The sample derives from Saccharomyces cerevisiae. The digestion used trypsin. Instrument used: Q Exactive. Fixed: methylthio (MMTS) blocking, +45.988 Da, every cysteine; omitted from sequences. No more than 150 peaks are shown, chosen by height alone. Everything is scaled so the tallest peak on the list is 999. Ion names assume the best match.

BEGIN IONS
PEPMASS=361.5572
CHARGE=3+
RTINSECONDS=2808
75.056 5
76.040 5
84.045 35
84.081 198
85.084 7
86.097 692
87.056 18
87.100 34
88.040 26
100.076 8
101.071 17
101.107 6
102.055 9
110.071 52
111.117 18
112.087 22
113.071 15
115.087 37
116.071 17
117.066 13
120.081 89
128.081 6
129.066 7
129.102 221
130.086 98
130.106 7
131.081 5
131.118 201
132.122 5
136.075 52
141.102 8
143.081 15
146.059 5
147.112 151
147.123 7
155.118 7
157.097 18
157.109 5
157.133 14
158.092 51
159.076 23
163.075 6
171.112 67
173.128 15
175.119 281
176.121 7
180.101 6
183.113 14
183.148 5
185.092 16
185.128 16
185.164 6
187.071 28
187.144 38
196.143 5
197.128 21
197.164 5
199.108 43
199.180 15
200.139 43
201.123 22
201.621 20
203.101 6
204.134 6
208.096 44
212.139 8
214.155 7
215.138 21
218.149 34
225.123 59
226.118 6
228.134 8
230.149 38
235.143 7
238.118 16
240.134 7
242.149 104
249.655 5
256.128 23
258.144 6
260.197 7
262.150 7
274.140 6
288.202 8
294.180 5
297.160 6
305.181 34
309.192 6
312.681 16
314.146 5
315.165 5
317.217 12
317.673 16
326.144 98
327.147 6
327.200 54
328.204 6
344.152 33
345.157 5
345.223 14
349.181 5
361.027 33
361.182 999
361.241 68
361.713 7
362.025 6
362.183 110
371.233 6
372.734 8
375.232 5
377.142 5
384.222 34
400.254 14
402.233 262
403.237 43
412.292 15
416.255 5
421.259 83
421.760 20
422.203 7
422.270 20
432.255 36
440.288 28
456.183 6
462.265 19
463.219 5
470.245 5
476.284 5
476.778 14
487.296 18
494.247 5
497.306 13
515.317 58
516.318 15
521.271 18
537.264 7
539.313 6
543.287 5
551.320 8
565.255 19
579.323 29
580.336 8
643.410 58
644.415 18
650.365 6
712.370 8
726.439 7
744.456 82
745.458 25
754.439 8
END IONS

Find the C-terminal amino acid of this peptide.
Lysine, i.e. K.

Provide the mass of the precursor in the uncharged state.
1081.650 Da = 3 × (m/z − 1.00728).

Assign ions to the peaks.
y1 +K	147.112
y2 +A	218.149
y3 +S	305.181
y4 +P	402.233
y4^2+	201.621
y5 +I	515.317
y6 +K	643.410
y7 +T	744.456
y7^2+	372.734
y8^2+ +P	421.259
b2 +LQ	242.149
y1-H2O	129.102
y1-NH3	130.086
y2-H2O	200.139
y2-NH3	201.123
y4-H2O	384.222
y5-H2O	497.306
y9-H2O^2+	476.284
y9-NH3^2+	476.778
b2-NH3	225.123
b5-NH3	551.320
a2	214.155
internal SA-CO	131.081
internal PS-CO	157.097
internal SA	159.076
internal PT-CO	171.112
internal PS	185.092
internal PT	199.108
internal TK-H2O	212.139
internal QP	226.118
internal TK	230.149
internal PSA-H2O	238.118
internal PSA	256.128
internal PTK-H2O	309.192
internal PTK	327.200
internal PTKI	440.288
Imm-Q-NH3	84.045
Imm-K-NH3	84.081
Imm-L/I	86.097
Imm-Q	101.071
Imm-K	101.107
Imm-K-NH3 isotope	85.084
Imm-L/I isotope	87.100
y1-H2O isotope	130.106
internal PTK isotope	328.204
y4 isotope	403.237
y8^2+ isotope	421.760
y5 isotope	516.318
y6 isotope	644.415
y7 isotope	745.458

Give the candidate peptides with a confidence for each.
LQPTKIPSAK 0.99

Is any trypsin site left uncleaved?
Yes; the enzyme missed 1, after K5.

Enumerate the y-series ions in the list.
y1, y2, y3, y4, y5, y6, y7 and y8.

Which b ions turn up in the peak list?
b2.